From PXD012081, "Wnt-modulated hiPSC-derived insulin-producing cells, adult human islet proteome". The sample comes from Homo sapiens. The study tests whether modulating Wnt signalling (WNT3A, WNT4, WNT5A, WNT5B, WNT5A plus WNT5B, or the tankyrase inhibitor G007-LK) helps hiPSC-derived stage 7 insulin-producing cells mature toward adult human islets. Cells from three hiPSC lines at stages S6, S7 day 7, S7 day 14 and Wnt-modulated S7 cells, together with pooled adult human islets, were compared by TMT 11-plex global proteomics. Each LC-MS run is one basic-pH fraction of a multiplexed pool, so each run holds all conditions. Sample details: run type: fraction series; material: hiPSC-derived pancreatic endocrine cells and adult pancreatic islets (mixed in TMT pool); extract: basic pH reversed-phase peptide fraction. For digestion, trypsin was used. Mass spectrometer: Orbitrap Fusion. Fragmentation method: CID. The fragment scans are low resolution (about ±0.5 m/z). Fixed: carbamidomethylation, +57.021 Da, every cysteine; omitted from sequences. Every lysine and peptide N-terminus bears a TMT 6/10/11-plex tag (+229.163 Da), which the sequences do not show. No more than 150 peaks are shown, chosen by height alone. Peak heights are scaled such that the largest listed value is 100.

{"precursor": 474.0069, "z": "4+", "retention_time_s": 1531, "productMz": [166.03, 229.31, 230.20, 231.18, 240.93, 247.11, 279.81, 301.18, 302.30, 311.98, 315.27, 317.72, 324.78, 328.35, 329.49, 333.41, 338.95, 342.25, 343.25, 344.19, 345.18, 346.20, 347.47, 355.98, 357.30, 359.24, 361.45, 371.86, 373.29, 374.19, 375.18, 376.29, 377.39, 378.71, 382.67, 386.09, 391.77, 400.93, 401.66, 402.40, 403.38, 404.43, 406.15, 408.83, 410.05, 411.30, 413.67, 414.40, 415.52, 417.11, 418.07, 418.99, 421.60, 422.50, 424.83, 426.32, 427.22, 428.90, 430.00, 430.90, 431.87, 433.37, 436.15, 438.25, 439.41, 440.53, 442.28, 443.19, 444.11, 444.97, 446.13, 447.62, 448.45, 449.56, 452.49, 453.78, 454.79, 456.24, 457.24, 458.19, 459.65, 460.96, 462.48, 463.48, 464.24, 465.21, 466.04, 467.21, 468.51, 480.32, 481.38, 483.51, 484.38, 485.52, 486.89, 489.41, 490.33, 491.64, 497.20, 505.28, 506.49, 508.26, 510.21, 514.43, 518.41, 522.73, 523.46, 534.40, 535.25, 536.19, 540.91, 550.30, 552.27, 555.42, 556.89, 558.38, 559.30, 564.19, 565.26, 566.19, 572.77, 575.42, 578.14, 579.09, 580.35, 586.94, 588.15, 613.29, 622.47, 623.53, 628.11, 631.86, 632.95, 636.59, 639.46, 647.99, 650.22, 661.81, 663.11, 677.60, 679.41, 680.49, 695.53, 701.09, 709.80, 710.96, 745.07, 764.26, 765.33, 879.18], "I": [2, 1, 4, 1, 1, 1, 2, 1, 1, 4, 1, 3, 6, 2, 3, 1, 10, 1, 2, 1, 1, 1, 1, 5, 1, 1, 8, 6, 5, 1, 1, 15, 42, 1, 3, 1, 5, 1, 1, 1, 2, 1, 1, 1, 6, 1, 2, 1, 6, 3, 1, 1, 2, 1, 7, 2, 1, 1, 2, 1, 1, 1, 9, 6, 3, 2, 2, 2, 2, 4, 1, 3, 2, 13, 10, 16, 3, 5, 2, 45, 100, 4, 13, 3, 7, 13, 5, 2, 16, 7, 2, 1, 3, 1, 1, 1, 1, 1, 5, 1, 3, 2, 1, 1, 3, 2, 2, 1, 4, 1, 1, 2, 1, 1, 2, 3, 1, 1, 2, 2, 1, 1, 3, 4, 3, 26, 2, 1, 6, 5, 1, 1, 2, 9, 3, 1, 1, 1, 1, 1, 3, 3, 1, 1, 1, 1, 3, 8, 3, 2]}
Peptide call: SFANDDRHVM(+15.99)VK, 99%
Modified residues: oxidation on M10; Calculated monoisotopic mass: 1891.9980 Da; Intensity explained: 31%; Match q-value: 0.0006; Source protein: Spermatid perinuclear RNA-binding protein (STRBP, Q96SI9); Position in protein: 6-17
Ions assigned: y1 = 376.29; y3 = 622.47; y6^3+ = 338.95; y7^3+ = 377.39; y9^3+ = 453.78; b2 = 464.24; b3 = 535.25; b5 = 764.26; b8^2+ = 586.94; b9^2+ = 636.59; y2-NH3 = 458.19; a2 = 436.15; b3 isotope = 536.19; b5 isotope = 765.33